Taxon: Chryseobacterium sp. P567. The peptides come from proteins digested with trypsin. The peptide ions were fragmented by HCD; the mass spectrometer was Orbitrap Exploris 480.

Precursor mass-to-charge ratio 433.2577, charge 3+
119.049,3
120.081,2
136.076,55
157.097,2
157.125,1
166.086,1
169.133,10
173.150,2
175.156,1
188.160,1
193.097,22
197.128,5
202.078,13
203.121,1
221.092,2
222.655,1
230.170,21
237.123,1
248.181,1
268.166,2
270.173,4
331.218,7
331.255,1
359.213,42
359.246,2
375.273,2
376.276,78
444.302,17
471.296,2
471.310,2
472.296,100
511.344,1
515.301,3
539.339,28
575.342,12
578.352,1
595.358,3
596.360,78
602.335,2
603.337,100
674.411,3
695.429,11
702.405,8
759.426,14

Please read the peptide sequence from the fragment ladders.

For precursor m/z 433.2577 and charge 3+: neutral mass 1296.751 Da.

y ladder, read from the C-terminal end, beginning with water plus a proton (19.018):
y1 376.276: +357.258 = K(+229.16)
y2 539.339: +163.063 = Y
y3 596.360: +57.021 = G
y4 695.429: +99.069 = V
Delta mass, final y ion to intact peptide (MH+): 602.33 = a stretch that the mass alone does not identify

b ions, from the N-terminus, starting at a proton (1.007):
b1 359.213: +358.206 = E with the terminal +229.16
b2 472.296: +113.083 = L/I
b3 603.337: +131.041 = M
b4 702.405: +99.068 = V
b5 759.426: +57.021 = G
Gap between the last b ion and the whole peptide (MH+, less water): 520.32 = a gap that fits K(+229.16) + Y (order open)

[+229.1629]-EIMVGYK[+229.1629] is the matched peptide, and its calculated mass is 1296.752 Da. Caveat: nothing in these steps tells L from I.

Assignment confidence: almost certain, 98%
Matched peaks:
- 376.276: y1 +K[+229.1629]
- 539.339: y2 +Y
- 270.173: y2 2+
- 596.360: y3 +G
- 695.429: y4 +V
- 359.213: b1 +[+229.1629]-E
- 472.296: b2 +I
- 603.337: b3 +M
- 702.405: b4 +V
- 759.426: b5 +G
- 359.246: y1-NH3
- 578.352: y3-H2O
- 331.218: a1
- 444.302: a2
- 575.342: a3
- 674.411: a4
- 157.097: int. VG
- 193.097: int. GY-CO
- 221.092: int. GY
- 136.076: Y immonium
- 230.170: intact tag